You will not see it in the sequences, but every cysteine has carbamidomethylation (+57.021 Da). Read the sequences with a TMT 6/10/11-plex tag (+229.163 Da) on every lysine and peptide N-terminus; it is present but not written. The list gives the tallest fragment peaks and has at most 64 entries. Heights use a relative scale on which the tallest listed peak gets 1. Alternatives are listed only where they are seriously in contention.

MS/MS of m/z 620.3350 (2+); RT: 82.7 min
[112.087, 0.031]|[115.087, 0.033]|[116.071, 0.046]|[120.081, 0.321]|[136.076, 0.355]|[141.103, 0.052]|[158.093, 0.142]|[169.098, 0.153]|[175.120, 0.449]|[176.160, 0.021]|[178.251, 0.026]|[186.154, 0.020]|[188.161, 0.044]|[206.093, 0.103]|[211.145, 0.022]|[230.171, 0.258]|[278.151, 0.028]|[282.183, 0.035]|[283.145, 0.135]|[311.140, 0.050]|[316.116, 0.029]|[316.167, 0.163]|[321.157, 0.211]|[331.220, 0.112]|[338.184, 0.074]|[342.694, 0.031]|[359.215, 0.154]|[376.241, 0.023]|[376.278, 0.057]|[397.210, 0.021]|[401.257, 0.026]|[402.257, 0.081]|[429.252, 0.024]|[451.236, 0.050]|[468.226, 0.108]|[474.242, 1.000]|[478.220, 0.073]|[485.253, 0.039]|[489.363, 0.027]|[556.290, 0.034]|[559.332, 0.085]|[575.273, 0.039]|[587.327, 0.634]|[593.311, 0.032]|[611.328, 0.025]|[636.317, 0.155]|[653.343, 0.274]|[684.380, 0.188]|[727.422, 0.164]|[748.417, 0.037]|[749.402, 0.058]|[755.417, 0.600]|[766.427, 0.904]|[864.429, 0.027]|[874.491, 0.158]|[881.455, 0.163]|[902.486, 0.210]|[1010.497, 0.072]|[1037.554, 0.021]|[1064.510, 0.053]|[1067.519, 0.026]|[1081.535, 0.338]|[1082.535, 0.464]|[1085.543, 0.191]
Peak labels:
112.087: Imm-R-NH3
120.081: Imm-F
136.076: Imm-Y
141.103: internal-PA-CO
158.093: y1-NH3
169.098: internal-PA
175.120: y1
211.145: internal-LP
230.171: cleaved tag
282.183: internal-LPA
283.145: internal-FY-CO
311.140: internal-FY
316.167: internal-PAF
321.157: y2-NH3
331.220: a1
338.184: y2
359.215: b1
397.210: internal-DLPA
429.252: internal-LPAF
468.226: y3-NH3
474.242: b2
485.253: y3
556.290: y4
559.332: a3
587.327: b3
611.328: parent-H2O^2
636.317: y5-NH3
653.343: y5
684.380: b4
727.422: a5
749.402: y6-NH3
755.417: b5
766.427: y6
864.429: y7-NH3
874.491: a6
881.455: y7
902.486: b6
Proposed sequence: EDLPAFYR
Match probability: 99%
Modifications: only the fixed ones
Molecular formula: C55[13C]4H87N12[15N]O16
Monoisotopic mass: 1238.6498 Da
Error: +4.5 ppm
Cleavages seen: 7 of 7
Source protein: Methicillin resistance protein (Dhaf_4843, B8FZ86)
Taxon: Desulfitobacterium hafniense
Neutral mass: 1238.655 Da

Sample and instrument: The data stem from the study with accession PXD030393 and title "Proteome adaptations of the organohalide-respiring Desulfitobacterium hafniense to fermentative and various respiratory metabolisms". Sample organism: Desulfitobacterium hafniense DCB-2. The sample: strain: DCB-2; material: cells; extract: OFF-Gel peptide fraction; fraction: 01. Enzyme: trypsin. Instrument = Orbitrap Fusion Lumos; fragmentation = HCD.